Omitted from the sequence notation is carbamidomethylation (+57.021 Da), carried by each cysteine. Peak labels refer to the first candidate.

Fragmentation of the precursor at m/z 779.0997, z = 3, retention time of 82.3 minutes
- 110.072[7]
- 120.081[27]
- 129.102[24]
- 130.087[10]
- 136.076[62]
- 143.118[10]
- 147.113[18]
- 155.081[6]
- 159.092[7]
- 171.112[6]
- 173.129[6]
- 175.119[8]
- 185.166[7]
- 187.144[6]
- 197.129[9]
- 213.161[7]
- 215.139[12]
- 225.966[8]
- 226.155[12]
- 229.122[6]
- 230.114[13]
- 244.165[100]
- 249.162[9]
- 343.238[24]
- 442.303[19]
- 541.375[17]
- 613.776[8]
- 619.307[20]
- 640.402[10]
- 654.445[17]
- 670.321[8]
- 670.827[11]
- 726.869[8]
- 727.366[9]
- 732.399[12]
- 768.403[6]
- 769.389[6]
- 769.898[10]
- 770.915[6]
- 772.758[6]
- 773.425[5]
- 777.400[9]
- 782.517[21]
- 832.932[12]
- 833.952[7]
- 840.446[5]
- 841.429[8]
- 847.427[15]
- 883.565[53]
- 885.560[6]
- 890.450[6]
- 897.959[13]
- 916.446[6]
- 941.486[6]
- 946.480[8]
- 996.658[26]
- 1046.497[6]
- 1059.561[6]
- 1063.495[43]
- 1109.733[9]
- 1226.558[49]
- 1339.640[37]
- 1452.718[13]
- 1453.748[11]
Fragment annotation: 120.081 = immonium F, 129.102 = y1-H2O+, 130.087 = y1-NH3+, 136.076 = immonium Y, 147.113 = y1+, 185.166 = int(VL-CO), 187.144 = int(IT-CO), 197.129 = int(VP), 213.161 = int(VL), 215.139 = int(IT), 226.155 = y2-H2O+, 230.114 = int(TQ), 244.165 = y2+, 343.238 = y3+, 442.303 = y4+, 541.375 = y5+, 613.776 = b10++, 619.307 = b5+, 654.445 = y6+, 670.321 = b11++, 670.827 = b11++ isotope, 726.869 = b12++, 727.366 = b12++ isotope, 732.399 = b6+, 773.425 = p-NH3+++, 777.400 = b13++, 782.517 = y7+, 841.429 = b14++, 847.427 = b7+, 883.565 = y8+, 897.959 = b15++, 916.446 = b8-H2O+, 996.658 = y9+, 1063.495 = b9+, 1109.733 = y10+, 1226.558 = b10+, 1339.640 = b11+, 1452.718 = b12+
Proposed peptide: KEDFVLDSEYLITQLVVVPK (confidence 99%)
Intensity explained: 80% | Backbone bonds with an ion: 14 of 19 | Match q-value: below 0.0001

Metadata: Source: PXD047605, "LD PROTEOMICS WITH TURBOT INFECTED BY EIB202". The sample originates from Scophthalmus maximus. Protease for the digest: trypsin. Instrument used: Q Exactive HF. Fragmentation used: HCD.